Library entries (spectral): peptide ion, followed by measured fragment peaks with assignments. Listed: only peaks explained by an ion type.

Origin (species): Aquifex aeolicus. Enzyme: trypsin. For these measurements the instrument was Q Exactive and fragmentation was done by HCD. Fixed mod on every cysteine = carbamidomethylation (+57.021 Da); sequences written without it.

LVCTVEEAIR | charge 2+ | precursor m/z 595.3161
173.128 151 internal TV-CO
175.119 101 y1
185.165 593 a2
201.123 102 internal TV
213.159 196 b2
229.117 18 internal VE
234.090 73 internal CT-CO
244.074 49 internal CT-H2O
259.092 26 internal EE
260.107 38 internal VC
262.085 85 internal CT
288.203 31 y2
343.142 64 internal VCT-H2O
359.240 68 y3
361.154 32 internal VCT
373.189 68 b3
400.219 19 y7-H2O++
456.228 21 b4-H2O
480.236 66 y8-H2O++
488.282 135 y4
599.313 24 y5-H2O
617.325 342 y5
716.393 346 y6
799.428 24 y7-H2O
817.440 459 y7
959.462 39 y8-H2O
960.452 46 y8-NH3
977.471 999 y8
1076.535 51 y9
Reliability: near certain, 99%

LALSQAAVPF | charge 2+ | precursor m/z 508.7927
157.134 55 a2
166.086 18 y1
169.133 14 internal VP-CO
185.128 51 b2
197.129 19 internal VP
200.103 15 internal QA
201.123 14 internal LS
216.098 23 internal SQ
242.150 26 internal AAV
263.139 999 y2
271.139 19 internal QAA
287.135 35 internal SQA
298.212 13 b3
311.170 13 internal LSQ-H2O
329.181 17 internal LSQ
358.171 44 internal SQAA
362.206 16 y3
400.220 26 internal ALSQ
513.301 19 b5
566.330 17 b6-H2O
584.339 43 b6
637.366 23 b7-H2O
655.380 45 b7
Reliability: near certain, 99%

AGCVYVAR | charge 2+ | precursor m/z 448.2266
158.092 22 y1-NH3
171.113 30 internal VA
175.119 146 y1
218.060 85 internal GC
229.130 51 y2-NH3
232.111 222 internal CV-CO
235.144 35 internal VY-CO
246.156 88 y2
260.106 60 internal CV
261.101 78 a3
263.139 55 internal VY
289.096 287 b3
317.127 25 internal GCV
328.198 24 y3-NH3
334.175 20 internal YVA
345.224 196 y3
384.198 34 y6++
423.170 20 internal CVY
491.261 25 y4-NH3
508.288 999 y4
607.356 607 y5
767.387 193 y6
807.387 20 y7-NH3
824.408 129 y7
Reliability: near certain, 99%